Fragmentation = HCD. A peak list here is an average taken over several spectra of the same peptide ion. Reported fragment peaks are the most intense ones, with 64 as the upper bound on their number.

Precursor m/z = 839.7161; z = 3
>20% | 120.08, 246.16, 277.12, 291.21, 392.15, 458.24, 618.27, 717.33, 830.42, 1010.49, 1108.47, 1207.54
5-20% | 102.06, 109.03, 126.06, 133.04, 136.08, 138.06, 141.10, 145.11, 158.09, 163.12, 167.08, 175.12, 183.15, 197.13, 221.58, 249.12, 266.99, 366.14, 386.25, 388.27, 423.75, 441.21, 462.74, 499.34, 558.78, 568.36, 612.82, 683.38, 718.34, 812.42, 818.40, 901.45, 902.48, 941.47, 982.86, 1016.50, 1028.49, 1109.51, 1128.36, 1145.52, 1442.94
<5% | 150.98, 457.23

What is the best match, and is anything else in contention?
(itraq4)-LQLS(ph)DEESVFEDALVC(cam)PDAR [0.99]

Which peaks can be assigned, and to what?
immonium E 102.06
immonium F 120.08
immonium C(cam) 133.04
intact tag 145.11
y1-NH3+ 158.09
y1+ 175.12
y2+ 246.16
internal-FE-CO 249.12
internal-FE 277.12
b2+ 386.25
internal-FED 392.15
y4-NH3+ 441.21
y4+ 458.24
b3+ 499.34
b4-H3PO4+ 568.36
y5+ 618.27
b5-H3PO4+ 683.38
y6+ 717.33
y6+ M+1 718.34
b6-H3PO4+ 812.42
y7+ 830.42
y8+ 901.45
b7-H3PO4+ 941.47
y9+ 1016.50
b8-H3PO4+ 1028.49
b8-H2O+ 1108.47
y10+ 1145.52
b9-H2O+ 1207.54

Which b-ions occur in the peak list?
b2 and b3.

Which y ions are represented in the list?
y1, y2, y4, y5, y6, y7, y8, y9 and y10.